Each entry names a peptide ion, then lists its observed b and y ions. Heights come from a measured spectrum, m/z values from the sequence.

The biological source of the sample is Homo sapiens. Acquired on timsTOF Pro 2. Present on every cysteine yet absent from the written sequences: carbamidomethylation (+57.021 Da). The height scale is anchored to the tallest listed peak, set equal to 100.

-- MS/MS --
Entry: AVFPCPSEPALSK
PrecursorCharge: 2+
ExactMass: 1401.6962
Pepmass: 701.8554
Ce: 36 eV
mz  abundance  annotation
318.181  61  b3
515.319  56  y5
644.361  70  y6
731.393  66  y7
828.446  100  y8
988.477  28  y9
1085.530  52  y10

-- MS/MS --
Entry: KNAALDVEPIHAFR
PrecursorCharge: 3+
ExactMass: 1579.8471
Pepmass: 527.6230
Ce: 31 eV
mz  abundance  annotation
370.714  86  y6++
385.219  54  b4
393.224  59  y3
435.235  76  y7++
530.283  59  y4
613.330  51  b6
712.399  68  b7
740.420  100  y6
841.441  39  b8
968.531  66  y8
1051.578  60  b10
1083.558  37  y9
1267.679  47  y11

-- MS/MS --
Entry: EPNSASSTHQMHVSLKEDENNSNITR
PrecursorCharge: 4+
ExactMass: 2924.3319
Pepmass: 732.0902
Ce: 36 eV
mz  abundance  annotation
341.146  60  b3
428.178  84  b4
503.294  52  y4
531.744  69  y9++
590.326  57  y5
704.369  100  y6
716.855  50  y12++
809.905  77  y14++
818.411  28  y7
878.435  45  y15++
911.385  75  b9
943.955  38  y16++
947.454  74  y8
1062.481  44  y9
1191.524  58  y10

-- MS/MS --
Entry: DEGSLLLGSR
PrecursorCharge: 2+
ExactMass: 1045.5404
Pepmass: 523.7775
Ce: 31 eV
mz  abundance  annotation
245.077  81  b2
302.098  100  b3
319.172  16  y3
389.130  57  b4
432.257  42  y4
502.214  52  b5
545.341  82  y5
615.298  52  b6
658.425  61  y6
728.383  38  b7
745.457  44  y7
802.478  56  y8

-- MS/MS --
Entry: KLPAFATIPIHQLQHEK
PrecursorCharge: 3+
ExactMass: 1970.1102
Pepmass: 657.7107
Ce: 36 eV
mz  abundance  annotation
242.186  79  b2
413.214  100  y3
541.273  74  y4
557.345  72  b5
654.357  51  y5
659.388  30  b12++
729.429  85  b7
781.428  35  y13++
782.416  63  y6
816.946  35  y14++
865.473  43  y15++
919.474  23  y7
1129.611  53  y9

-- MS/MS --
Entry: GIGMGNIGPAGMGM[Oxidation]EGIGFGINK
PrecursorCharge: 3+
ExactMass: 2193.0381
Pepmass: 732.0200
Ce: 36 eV
mz  abundance  annotation
374.240  52  y3
431.261  100  y4
635.351  60  y6
643.323  46  b7
700.345  38  b8
747.858  47  y15++
748.435  28  y7
776.368  49  y16++
805.457  55  y8
832.910  67  y17++
868.435  35  b10
925.456  29  b11
934.499  22  y9
1113.518  43  b13

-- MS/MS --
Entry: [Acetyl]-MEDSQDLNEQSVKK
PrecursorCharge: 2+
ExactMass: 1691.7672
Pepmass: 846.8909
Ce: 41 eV
mz  abundance  annotation
275.208  100  y2
374.276  57  y3
418.128  90  b3
461.308  59  y4
505.160  68  b4
589.367  48  y5
718.409  47  y6
748.245  22  b6
832.452  46  y7
945.536  45  y8
1060.563  26  y9
1188.622  49  y10

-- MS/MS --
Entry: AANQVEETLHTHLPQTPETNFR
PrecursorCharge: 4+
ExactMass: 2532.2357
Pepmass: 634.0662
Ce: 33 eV
mz  abundance  annotation
322.187  41  y2
382.190  77  y6++
385.183  53  b4
436.230  39  y3
484.251  40  b5
537.278  42  y4
545.270  80  y9++
601.812  53  y10++
666.321  100  y5
720.865  51  y12++
722.863  69  b13++
742.337  60  b7
763.373  97  y6
789.395  80  y13++
845.937  53  y14++
864.421  82  y7
885.942  53  b16++
896.460  48  y15++
960.982  91  y16++
992.480  50  y8
1025.503  60  y17++
1075.037  65  y18++
1089.532  44  y9
1194.575  53  b11
1444.718  29  b13

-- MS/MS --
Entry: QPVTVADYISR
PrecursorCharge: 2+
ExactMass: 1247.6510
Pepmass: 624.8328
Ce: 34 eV
mz  abundance  annotation
262.151  14  y2
375.235  5  y3
538.298  25  y4
653.325  28  y5
711.367  20  b7
724.362  100  y6
823.431  17  y7
924.479  38  y8
1023.547  10  y9

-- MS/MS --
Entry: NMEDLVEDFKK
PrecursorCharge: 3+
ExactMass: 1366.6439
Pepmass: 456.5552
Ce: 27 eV
mz  abundance  annotation
211.642  51  y3++
275.208  43  y2
383.211  41  y6++
422.276  100  y3
490.160  27  b4
497.266  48  y8++
537.303  28  y4
561.787  54  y9++
603.244  34  b5
627.308  33  y10++
666.346  96  y5
702.313  29  b6
765.414  15  y6
878.498  30  y7

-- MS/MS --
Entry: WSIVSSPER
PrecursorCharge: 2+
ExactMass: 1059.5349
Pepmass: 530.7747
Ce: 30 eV
mz  abundance  annotation
274.119  58  b2
387.203  26  b3
401.214  28  y3
488.246  35  y4
575.278  84  y5
674.347  100  y6
757.388  18  b7
787.431  65  y7
874.463  59  y8

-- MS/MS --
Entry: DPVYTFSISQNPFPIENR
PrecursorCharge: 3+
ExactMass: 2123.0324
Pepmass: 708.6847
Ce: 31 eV
mz  abundance  annotation
312.155  32  b3
493.756  100  y8++
576.266  62  b5
628.341  91  y5
723.335  47  b6
775.410  64  y6
872.462  49  y7
923.451  37  b8
986.505  52  y8
1010.483  57  b9
1496.706  26  b13

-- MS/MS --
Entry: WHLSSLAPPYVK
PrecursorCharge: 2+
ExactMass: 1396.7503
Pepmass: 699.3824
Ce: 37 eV
mz  abundance  annotation
324.146  82  b2
437.230  48  b3
506.297  47  y4
603.350  57  y5
674.387  54  y6
795.415  100  b7
874.503  47  y8
961.535  34  y9
1074.619  48  y10

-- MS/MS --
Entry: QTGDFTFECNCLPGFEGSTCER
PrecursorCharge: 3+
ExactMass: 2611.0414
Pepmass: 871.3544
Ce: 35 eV
mz  abundance  annotation
304.162  31  y2
402.162  30  b4
464.192  40  y3
549.230  21  b5
565.240  17  y4
570.243  100  y10++
626.785  36  y11++
650.278  23  b6
652.272  30  y5
709.293  66  y6
763.822  16  y13++
797.346  26  b7
838.336  19  y7
908.358  41  y15++
926.389  20  b8
981.893  27  y16++
985.404  28  y8
1042.426  38  y9
1086.420  13  b9
1139.479  15  y10
1200.463  22  b10
1252.563  33  y11
1360.493  30  b11
1473.577  24  b12